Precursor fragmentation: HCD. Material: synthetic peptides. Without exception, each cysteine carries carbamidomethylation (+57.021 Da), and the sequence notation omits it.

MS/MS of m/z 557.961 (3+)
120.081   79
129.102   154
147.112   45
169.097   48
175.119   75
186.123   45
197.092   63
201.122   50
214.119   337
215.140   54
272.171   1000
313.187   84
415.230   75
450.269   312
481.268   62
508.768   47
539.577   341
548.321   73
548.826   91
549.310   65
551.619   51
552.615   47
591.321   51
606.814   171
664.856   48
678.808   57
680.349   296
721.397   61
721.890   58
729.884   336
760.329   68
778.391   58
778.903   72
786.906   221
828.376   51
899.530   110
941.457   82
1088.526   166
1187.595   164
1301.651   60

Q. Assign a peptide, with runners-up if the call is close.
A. VNVFLRQQWNDPR (99%)

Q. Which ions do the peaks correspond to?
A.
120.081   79 [imm F]
129.102   154 [?]
147.112   45 [?]
169.097   48 [?]
175.119   75 [y1+]
186.123   45 [a2+]
197.092   63 [b2-NH3+]
201.122   50 [?]
214.119   337 [b2+]
215.140   54 [?]
272.171   1000 [y2+]
313.187   84 [b3+]
415.230   75 [?]
450.269   312 [?]
481.268   62 [?]
508.768   47 [?]
539.577   341 [?]
548.321   73 [?]
548.826   91 [?]
549.310   65 [?]
551.619   51 [?]
552.615   47 [?]
591.321   51 [?]
606.814   171 [y9++]
664.856   48 [?]
678.808   57 [?]
680.349   296 [y10++]
721.397   61 [?]
721.890   58 [?]
729.884   336 [y11++]
760.329   68 [?]
778.391   58 [y12-NH3++]
778.903   72 [?]
786.906   221 [y12++]
828.376   51 [?]
899.530   110 [?]
941.457   82 [?]
1088.526   166 [?]
1187.595   164 [?]
1301.651   60 [?]

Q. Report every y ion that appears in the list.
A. y1, y2, y9, y10, y11 and y12.

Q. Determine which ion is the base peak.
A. The peak at m/z 272.171 is assigned to y2+, which represents the last 2 residues (PR), charge 1+.

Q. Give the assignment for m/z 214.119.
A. mz=214.119; ion=b2+; description=the first 2 residues (VN), charge 1+